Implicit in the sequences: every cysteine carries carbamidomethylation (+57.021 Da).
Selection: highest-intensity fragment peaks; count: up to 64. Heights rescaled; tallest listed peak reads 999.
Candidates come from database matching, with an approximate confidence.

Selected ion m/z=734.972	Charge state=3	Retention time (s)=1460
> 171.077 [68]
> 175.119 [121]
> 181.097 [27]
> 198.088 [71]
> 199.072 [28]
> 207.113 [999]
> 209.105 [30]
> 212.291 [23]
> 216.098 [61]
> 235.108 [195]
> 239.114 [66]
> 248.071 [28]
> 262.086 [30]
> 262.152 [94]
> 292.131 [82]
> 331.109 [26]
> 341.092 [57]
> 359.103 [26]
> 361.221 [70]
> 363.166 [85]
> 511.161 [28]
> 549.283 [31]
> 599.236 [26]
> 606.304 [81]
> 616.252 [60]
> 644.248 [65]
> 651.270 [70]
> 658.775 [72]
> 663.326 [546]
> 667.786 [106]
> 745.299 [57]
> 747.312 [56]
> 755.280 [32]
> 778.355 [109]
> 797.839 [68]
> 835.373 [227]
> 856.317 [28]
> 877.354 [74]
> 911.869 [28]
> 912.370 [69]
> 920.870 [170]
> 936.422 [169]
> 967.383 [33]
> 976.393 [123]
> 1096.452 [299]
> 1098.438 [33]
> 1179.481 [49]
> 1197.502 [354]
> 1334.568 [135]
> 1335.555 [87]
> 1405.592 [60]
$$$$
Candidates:
  AYQSCTSAHTCTGDGGGMVSR: 0.99
Share of listed intensity explained: 84%
Bonds covered: 17 of 20
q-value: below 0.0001
Source protein: Succinate dehydrogenase [ubiquinone] flavoprotein subunit, mitochondrial (BN1205_030210, B9PZU5)
Position in protein: 278-298
Order not shown by the fragments: A1-Y2, C5-S7
Assignments:
175.119  y1
198.088  int. QS-H2O
207.113  a2
209.105  int. AH
216.098  int. QS
235.108  b2
239.114  int. HT
248.071  int. SC
262.086  int. CT
262.152  y2
292.131  int. YQ
361.221  y3
363.166  b3
549.283  y5
606.304  y6
658.775  y13-H2O 2+
663.326  y7
667.786  y13 2+
778.355  y8
835.373  y9
856.317  b17 2+
877.354  y17 2+
911.869  y18-H2O 2+
912.370  y18-NH3 2+
920.870  y18 2+
936.422  y10
976.393  y19-NH3 2+
1096.452  y11
1179.481  y12-H2O
1197.502  y12
1334.568  y13
1405.592  y14

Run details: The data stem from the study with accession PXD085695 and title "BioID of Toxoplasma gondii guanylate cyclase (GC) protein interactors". The sample derives from Toxoplasma gondii RH. Conditions of this sample: strain: RH; material: tachyzoites (purified from human foreskin fibroblasts); treatment: biotin 160 µM; time: 18 h; medium: D10 medium on human foreskin fibroblasts; extract: streptavidin pull-down of biotinylated proteins, on-bead trypsin digest. The digesting enzyme was trypsin. The spectra were recorded on Q Exactive.